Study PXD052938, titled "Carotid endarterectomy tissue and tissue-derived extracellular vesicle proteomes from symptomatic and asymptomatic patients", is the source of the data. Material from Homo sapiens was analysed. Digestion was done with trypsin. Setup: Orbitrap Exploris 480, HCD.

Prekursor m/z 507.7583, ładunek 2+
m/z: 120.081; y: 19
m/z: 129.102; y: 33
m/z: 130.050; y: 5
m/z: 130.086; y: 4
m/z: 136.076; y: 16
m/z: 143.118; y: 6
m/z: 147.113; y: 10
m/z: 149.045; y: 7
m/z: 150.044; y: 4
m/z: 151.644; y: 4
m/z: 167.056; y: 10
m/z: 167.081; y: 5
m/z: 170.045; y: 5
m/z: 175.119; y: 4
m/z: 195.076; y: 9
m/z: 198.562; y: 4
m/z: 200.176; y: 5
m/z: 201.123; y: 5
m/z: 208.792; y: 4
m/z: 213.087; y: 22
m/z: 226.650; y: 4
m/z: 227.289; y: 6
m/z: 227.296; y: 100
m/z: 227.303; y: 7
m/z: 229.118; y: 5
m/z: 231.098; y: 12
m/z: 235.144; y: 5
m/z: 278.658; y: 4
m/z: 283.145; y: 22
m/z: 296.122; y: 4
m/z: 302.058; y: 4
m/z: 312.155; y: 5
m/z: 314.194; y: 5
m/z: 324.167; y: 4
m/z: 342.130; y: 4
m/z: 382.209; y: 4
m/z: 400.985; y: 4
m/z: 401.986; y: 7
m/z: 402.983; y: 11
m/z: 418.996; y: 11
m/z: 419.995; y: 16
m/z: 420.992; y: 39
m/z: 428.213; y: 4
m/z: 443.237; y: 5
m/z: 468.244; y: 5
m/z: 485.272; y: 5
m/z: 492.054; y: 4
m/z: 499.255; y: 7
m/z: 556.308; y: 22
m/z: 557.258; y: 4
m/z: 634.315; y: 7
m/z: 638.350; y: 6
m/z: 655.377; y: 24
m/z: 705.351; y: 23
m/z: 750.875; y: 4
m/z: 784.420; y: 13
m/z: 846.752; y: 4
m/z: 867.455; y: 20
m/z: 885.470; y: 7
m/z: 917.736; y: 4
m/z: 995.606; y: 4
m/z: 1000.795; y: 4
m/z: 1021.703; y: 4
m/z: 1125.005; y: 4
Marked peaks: {"147.113": "y1", "655.377": "y6", "784.420": "y7", "885.470": "y8", "443.237": "y8++", "231.098": "b2", "129.102": "y1-H2O", "130.086": "y1-NH3", "638.350": "y6-NH3", "867.455": "y8-H2O", "213.087": "b2-H2O", "342.130": "b3-H2O"}
Sequences that fit:
1. ETEPPKGEK, 0.98
PTMs: none; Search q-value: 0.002; Source protein: AF4/FMR2 family member 4 (AFF4, Q9UHB7); Location: 733-741; Taxon: Homo sapiens; Neutral mass: 1013.502 Da; Residues whose order the peaks leave open: P4-E8